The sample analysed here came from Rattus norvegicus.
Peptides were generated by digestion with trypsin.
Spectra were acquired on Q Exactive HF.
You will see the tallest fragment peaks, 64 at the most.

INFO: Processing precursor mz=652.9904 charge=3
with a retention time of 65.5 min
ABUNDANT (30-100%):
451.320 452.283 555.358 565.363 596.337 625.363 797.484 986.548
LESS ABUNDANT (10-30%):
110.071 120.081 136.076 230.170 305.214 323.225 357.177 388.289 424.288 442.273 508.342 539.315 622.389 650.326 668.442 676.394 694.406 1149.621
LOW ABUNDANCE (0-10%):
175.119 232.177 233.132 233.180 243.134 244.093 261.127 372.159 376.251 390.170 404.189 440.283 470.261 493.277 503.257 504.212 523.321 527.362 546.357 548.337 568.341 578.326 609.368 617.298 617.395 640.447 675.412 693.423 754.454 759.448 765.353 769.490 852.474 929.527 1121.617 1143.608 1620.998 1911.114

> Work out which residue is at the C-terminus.
Residue: lysine (K).

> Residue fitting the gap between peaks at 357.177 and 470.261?
Gap: 113.084 | Match: leucine or isoleucine (L/I) | Residue mass: 113.084

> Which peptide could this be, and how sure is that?
IDQLM(ox)IEMDGTENK(tmtpro)
Estimated confidence: 95%
Runners-up: -

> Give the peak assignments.
451.32 = y1 | 565.36 = y2 | 694.41 = y3 | 852.47 = y5 | 357.18 = b3 | 470.26 = b4 | 617.30 = b5 | 548.34 = y2-17 | 676.39 = y3-18 | 305.21 = whole tag

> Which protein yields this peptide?
Alpha-enolase (Eno1, P04764), residues 90 to 103 (shared; other genes: 4).

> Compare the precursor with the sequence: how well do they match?
The theoretical value, m/z 652.9908, yields a relative error of -0.6 ppm.

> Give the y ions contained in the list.
y1, y2, y3 and y5.

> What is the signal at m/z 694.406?
For m/z 694.406, the assignment is y3: the last 3 residues (ENK), charge 1+.